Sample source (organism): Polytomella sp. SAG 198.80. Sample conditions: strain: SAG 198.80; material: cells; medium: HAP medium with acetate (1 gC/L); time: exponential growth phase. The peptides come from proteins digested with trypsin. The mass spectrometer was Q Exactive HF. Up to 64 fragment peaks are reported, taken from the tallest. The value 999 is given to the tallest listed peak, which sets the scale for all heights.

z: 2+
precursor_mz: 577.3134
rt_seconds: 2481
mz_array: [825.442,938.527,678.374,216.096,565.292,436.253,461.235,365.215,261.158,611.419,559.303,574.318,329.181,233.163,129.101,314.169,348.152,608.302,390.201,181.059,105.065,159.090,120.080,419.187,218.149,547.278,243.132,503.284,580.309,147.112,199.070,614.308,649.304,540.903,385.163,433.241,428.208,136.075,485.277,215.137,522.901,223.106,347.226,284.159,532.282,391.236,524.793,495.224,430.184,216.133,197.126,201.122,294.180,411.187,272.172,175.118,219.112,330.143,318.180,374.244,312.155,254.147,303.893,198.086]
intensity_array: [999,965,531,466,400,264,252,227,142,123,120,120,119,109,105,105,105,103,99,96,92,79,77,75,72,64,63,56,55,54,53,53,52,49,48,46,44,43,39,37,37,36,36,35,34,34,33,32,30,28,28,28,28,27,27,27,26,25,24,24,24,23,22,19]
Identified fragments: 147.112 (y_1 +K), 218.149 (y_2 +A), 365.215 (y_3 +F), 436.253 (y_4 +A), 565.292 (y_5 +E), 678.374 (y_6 +I), 825.442 (y_7 +F), 938.527 (y_8 +L), 216.096 (b_2 +SQ), 329.181 (b_3 +L), 129.101 (y_1-H2O), 201.122 (y_2-NH3), 547.278 (y_5-H2O), 524.793 (y_9-H2O²⁺), 198.086 (b_2-H2O), 199.070 (b_2-NH3), 312.155 (b_3-NH3), 215.137 (internal IE-CO), 219.112 (internal AF), 233.163 (internal LF-CO), 243.132 (internal IE), 261.158 (internal LF), 314.169 (internal IEA), 330.143 (internal EAF-H2O), 348.152 (internal EAF), 374.244 (internal LFI), 390.201 (internal FIE), 419.187 (internal EAFA), 461.235 (internal FIEA), 503.284 (internal LFIE), 120.080 (imm F)
Best hit: SQLFIEAFAK (confident, 99%)
Formula: C55H84N12O15
Theoretical neutral mass: 1152.6179 Da
Explained intensity: 77%
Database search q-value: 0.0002
Neutral mass: 1152.612 Da
Residues the ladder does not order: S1-Q2